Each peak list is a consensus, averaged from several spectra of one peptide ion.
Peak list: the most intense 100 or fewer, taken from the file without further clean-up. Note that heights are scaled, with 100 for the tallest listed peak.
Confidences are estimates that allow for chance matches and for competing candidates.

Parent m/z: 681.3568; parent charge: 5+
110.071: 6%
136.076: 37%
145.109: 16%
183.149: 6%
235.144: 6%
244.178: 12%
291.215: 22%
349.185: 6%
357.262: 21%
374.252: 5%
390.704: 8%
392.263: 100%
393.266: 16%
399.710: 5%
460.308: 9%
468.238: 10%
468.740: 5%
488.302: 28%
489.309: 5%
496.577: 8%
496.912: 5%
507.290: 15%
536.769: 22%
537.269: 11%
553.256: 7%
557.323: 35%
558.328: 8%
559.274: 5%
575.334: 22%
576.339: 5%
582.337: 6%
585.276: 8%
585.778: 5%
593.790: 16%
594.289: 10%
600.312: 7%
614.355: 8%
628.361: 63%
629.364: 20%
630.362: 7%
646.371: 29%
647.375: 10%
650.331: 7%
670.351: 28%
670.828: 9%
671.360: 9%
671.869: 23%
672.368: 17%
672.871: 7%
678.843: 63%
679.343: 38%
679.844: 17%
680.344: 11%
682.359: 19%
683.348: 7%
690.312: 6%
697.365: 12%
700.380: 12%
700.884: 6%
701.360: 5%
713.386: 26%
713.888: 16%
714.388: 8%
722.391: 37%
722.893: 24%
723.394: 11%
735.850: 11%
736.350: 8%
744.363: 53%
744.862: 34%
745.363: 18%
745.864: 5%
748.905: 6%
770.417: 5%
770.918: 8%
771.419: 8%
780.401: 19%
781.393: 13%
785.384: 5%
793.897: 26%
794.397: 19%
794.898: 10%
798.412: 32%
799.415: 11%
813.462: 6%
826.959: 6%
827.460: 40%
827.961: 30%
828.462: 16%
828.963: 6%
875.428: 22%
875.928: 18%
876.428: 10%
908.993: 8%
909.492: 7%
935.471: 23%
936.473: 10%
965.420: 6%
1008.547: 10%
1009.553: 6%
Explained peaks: immonium H = 110.071, immonium Y = 136.076, tag ion = 145.109, b1 = 244.178, y1 = 291.215, b2 = 357.262, y2-H2O = 374.252, y5-H2O(2+) = 390.704, y2 = 392.263, y2+i = 393.266, y5(2+) = 399.710, a3 = 460.308, y6(2+) = 468.238, y6(2+)+i = 468.740, b3 = 488.302, b3+i = 489.309, y11(3+) = 496.577, y11(3+)+i = 496.912, y3 = 507.290, y7(2+) = 536.769, y7(2+)+i = 537.269, b4-H2O = 557.323, b4-H2O+i = 558.328, b4 = 575.334, b4+i = 576.339, int PPK[+144.1021]D = 582.337, y8-NH3(2+) = 585.276, y8-NH3(2+)+i = 585.778, y8(2+) = 593.790, y8(2+)+i = 594.289, int PK[+144.1021]DD = 600.312, b9(2+) = 614.355, b5-H2O = 628.361, b5-H2O+i = 629.364, b5-H2O+2i = 630.362, b5 = 646.371, b5+i = 647.375, y9(2+) = 650.331, y4 = 670.351, y4+i = 671.360, b10(2+) = 671.869, b10(2+)+i = 672.368, b10(2+)+2i = 672.871, y10(2+) = 678.843, y10(2+)+i = 679.343, y10(2+)+2i = 679.844, y10(2+)+3i = 680.344, int PPK[+144.1021]DD = 697.365, int PK[+144.1021]DDT = 701.360, b11-H2O(2+) = 713.386, b11-H2O(2+)+i = 713.888, b11-H2O(2+)+2i = 714.388, b11(2+) = 722.391, b11(2+)+i = 722.893, b11(2+)+2i = 723.394, y11-NH3(2+) = 735.850, y11-NH3(2+)+i = 736.350, y11(2+) = 744.363, y11(2+)+i = 744.862, y11(2+)+2i = 745.363, y11(2+)+3i = 745.864, b12(2+) = 770.918, b12(2+)+i = 771.419, y5-H2O = 780.401, y5-NH3 = 781.393, y12-NH3(2+) = 785.384, y12(2+) = 793.897, y12(2+)+i = 794.397, y12(2+)+2i = 794.898, y5 = 798.412, y5+i = 799.415, b13(2+) = 827.460, b13(2+)+i = 827.961, b13(2+)+2i = 828.462, b13(2+)+3i = 828.963, y13(2+) = 875.428, y13(2+)+i = 875.928, y13(2+)+2i = 876.428, b14(2+) = 908.993, b14(2+)+i = 909.492, y6 = 935.471, y6+i = 936.473
Plausible peptides:
  [+144.1021]-VIMSAPPK[+144.1021]DDTPIYVMGINHHQYDTK[+144.1021]: 99%
Modifications: an iTRAQ 4-plex tag on the N-terminus, an iTRAQ 4-plex tag on K8 and an iTRAQ 4-plex tag on K26 | Matched intensity: 92% | Bonds covered: 22 of 25 | Stretches of unproven order: P6-D9

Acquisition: The analysed material came from Plasmodium falciparum. Fragmentation was done with HCD.